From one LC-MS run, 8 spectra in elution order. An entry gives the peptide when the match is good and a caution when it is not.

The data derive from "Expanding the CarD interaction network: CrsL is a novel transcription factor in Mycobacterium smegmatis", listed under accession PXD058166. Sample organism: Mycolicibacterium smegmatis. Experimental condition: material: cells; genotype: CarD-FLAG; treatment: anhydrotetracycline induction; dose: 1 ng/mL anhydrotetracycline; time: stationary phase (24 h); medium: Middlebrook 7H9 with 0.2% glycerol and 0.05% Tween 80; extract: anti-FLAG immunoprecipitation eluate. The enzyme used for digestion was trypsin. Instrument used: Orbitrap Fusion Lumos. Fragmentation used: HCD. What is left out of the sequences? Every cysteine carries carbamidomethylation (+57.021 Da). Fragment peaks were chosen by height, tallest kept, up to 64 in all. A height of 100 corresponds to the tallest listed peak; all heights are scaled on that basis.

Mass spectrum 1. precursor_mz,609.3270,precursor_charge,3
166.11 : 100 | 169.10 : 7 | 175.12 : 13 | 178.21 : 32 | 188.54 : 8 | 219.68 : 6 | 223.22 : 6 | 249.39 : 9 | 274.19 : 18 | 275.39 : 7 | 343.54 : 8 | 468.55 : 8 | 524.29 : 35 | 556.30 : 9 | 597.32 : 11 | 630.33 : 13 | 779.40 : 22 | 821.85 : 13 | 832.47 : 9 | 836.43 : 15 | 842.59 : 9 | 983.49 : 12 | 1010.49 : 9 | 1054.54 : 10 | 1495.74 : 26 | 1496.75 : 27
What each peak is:
y2++: 166.11
y1+: 175.12
y9++: 524.29
y11++: 630.33
b7+: 779.40
b8+: 836.43
b9+: 983.49
b10+: 1054.54
b14+: 1495.74
b14+ isotope: 1496.75
Sequence: [Acetyl]-TGPRLPDGFAVQVDRR (90%)

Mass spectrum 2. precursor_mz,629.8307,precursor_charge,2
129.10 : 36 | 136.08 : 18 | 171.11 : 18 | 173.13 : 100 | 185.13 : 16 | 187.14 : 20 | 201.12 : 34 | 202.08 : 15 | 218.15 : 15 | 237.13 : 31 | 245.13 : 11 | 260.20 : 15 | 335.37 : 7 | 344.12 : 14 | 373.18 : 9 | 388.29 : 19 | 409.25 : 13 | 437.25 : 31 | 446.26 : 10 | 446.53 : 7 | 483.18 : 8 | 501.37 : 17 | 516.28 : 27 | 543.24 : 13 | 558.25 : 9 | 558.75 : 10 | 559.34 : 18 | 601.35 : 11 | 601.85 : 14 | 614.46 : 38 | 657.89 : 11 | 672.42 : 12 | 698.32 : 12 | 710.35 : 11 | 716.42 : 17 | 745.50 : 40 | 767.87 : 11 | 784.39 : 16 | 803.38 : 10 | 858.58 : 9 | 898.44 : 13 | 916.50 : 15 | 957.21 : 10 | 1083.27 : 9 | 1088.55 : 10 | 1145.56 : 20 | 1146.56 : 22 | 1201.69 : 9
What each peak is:
y1-H2O+: 129.10
b2+: 171.11
y2-NH3+: 201.12
y2+: 218.15
y4+: 446.26
y5+: 559.34
y6+: 672.42
y8+: 916.50
y10+: 1088.55
y11+: 1145.56
y11+ isotope: 1146.56
Sequence: LGGDDELLDIAK (99%)
Likely also present: SIVHPSYNSNTLNNDIMLIKLK (4+, m/z 629.34): y2+ 260.20, y3+ 388.29, b4+ 437.25, y4+ 501.37, y5+ 614.46, y6+ 745.50, b7+ 784.39, y7+ 858.58, b8+ 898.44, y10+ 1201.69

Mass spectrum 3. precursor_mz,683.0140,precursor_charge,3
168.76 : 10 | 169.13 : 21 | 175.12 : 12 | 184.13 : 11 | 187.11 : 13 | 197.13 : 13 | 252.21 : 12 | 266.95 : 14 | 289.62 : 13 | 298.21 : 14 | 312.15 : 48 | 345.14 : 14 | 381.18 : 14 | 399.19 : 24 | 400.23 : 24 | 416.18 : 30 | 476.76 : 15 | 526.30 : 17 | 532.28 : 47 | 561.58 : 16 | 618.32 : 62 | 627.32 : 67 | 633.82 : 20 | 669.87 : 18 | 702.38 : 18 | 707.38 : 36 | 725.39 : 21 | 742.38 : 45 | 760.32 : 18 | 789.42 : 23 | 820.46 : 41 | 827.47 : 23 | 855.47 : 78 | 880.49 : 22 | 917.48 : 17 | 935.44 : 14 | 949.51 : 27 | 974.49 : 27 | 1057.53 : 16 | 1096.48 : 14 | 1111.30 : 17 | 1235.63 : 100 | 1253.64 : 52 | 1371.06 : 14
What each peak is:
y1+: 175.12
y6+: 532.28
y8+: 702.38
b8+: 760.32
y9+: 789.42
y11+: 917.48
y12+: 974.49
y13-H2O+: 1057.53
Sequence: MDINGASAIVTGGASGIGAASAR (90%)

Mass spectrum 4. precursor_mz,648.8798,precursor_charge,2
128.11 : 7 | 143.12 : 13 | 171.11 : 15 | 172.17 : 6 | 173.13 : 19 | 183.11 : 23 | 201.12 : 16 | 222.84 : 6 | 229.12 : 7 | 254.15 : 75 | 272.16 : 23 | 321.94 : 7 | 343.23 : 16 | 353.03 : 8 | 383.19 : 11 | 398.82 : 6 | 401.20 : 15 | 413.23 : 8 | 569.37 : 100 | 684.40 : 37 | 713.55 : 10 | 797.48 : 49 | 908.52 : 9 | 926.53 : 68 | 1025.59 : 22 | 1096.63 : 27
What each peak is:
AV-CO internal: 143.12
AV internal: 171.11
a2+: 173.13
b2-H2O+: 183.11
b2+: 201.12
VE internal: 229.12
b3-H2O+: 254.15
b3+: 272.16
TAVE internal: 401.20
AVEI internal: 413.23
y5+: 569.37
y6+: 684.40
y7+: 797.48
y8-H2O+: 908.52
y8+: 926.53
y9+: 1025.59
y10+: 1096.63
Sequence: VTAVEIDPLLAR (99%)

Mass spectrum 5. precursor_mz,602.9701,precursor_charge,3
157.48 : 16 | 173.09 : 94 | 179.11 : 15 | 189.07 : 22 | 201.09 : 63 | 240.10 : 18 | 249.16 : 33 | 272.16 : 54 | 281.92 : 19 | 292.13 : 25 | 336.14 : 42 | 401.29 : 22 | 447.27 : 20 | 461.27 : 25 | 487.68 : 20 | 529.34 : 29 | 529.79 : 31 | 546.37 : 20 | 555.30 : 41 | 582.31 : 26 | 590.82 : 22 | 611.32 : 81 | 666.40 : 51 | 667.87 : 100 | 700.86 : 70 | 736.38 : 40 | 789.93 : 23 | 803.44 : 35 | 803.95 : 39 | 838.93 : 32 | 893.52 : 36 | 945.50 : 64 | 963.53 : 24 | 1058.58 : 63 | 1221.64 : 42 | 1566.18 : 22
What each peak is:
b2+: 189.07
AGY internal: 292.13
b3+: 336.14
y3+: 401.29
y7++: 447.27
y4+: 529.34
y9++: 555.30
y10-NH3++: 582.31
y10++: 590.82
y5+: 666.40
y12++: 700.86
y13++: 736.38
y7+: 893.52
Sequence: MGFAGYATDNLHQLLR (99%)

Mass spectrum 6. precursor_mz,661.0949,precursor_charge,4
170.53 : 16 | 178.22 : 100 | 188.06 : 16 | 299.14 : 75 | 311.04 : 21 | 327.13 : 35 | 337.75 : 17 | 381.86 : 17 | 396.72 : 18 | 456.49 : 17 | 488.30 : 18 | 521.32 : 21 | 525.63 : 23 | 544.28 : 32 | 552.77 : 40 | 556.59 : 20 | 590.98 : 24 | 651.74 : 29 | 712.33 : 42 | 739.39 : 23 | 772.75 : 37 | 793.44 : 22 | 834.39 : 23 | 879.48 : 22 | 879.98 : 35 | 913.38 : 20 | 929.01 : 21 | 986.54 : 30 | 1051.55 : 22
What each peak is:
a2+: 299.14
b2+: 327.13
y7++: 396.72
y4+: 521.32
y21+++: 739.39
y17++: 879.48
y17++ isotope: 879.98
y18++: 929.01
Sequence: YYVNMNVADRPGVLSAVAAEFAKR (90%)

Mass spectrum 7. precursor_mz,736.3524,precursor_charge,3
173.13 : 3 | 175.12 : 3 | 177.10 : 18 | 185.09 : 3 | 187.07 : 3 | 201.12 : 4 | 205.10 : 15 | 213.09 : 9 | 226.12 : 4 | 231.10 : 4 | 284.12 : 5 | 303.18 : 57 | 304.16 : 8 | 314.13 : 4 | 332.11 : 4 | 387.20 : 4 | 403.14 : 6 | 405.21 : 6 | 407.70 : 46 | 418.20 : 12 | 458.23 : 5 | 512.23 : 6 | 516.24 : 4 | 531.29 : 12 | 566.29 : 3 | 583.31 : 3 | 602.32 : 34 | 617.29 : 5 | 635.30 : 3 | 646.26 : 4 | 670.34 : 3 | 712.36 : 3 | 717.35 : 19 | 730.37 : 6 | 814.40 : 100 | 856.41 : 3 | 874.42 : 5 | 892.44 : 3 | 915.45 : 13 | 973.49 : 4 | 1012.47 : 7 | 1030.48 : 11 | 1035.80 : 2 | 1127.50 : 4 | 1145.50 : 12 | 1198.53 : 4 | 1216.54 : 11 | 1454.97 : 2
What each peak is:
VT-CO internal: 173.13
y1+: 175.12
a2+: 177.10
PD-CO internal: 185.09
AD internal: 187.07
VT internal: 201.12
b2+: 205.10
PD internal: 213.09
TE internal: 231.10
PDA internal: 284.12
y2+: 303.18
b3+: 304.16
DTP internal: 314.13
DDT internal: 332.11
b4-H2O+: 387.20
ADDT internal: 403.14
b4+: 405.21
y7++: 407.70
y3+: 418.20
y8++: 458.23
PDALD internal: 512.23
b5-H2O+: 516.24
y4+: 531.29
y5+: 602.32
b6-H2O+: 617.29
b6+: 635.30
y6+: 717.35
b7-H2O+: 730.37
y7+: 814.40
b9-H2O+: 874.42
b9+: 892.44
y8+: 915.45
b10-H2O+: 973.49
y9-H2O+: 1012.47
y9+: 1030.48
y10-H2O+: 1127.50
y10+: 1145.50
y11-H2O+: 1198.53
y11+: 1216.54
Sequence: GFVTETLGSVADDTPDALDQR (99%)

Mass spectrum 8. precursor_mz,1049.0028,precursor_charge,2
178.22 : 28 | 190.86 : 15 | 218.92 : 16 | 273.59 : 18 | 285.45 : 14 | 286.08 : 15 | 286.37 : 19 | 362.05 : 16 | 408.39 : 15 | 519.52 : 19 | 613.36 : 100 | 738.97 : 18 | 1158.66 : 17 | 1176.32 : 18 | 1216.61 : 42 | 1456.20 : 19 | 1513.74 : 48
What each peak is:
y5+: 613.36
y10+: 1216.61
y13+: 1513.74
Sequence: MTFGFPAEPYEVDPEIVR (60%) or anything else (40%)